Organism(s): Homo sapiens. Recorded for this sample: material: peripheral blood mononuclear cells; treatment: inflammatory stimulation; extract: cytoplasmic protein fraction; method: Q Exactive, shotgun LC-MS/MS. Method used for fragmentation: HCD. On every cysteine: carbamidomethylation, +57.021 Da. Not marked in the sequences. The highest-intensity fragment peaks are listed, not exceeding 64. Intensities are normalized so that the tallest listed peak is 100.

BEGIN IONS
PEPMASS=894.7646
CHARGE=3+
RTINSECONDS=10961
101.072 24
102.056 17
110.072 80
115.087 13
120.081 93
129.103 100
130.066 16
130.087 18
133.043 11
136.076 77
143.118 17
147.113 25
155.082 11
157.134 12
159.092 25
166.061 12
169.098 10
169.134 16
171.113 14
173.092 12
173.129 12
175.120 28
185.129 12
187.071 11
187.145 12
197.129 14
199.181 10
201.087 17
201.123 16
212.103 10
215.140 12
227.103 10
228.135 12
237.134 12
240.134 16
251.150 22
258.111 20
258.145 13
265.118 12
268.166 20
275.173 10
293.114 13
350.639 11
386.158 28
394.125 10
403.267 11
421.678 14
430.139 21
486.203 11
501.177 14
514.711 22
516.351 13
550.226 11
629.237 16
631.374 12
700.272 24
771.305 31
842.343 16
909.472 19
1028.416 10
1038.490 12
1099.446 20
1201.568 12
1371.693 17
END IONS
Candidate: PCGDAQAAAEGAVLGLYEYDDLKQK, 0.99
Elemental formula: C116H180N30O41S; Calculated monoisotopic mass: 2681.2643 Da; Mass error: +2.9 ppm; Matched intensity: 45%; Bond coverage: 17 of 24; Protein: Cytosol aminopeptidase (LAP3, P28838); Protein positions: 144-168
What each peak is: imm Q 101.072 | imm E 102.056 | y1-H2O 129.103 | y1-NH3 130.087 | imm C(cam) 133.043 | imm Y 136.076 | y1 147.113 | internal GAV 228.135 | y2-NH3 258.145 | y2 275.173 | internal YDD 394.125 | y3 403.267 | b4 430.139 | b5 501.177 | y4 516.351 | b6 629.237 | y5 631.374 | b7 700.272 | b8 771.305 | b9 842.343 | y7 909.472 | b11 1028.416 | y8 1038.490 | b12 1099.446 | y9 1201.568 | y11 1371.693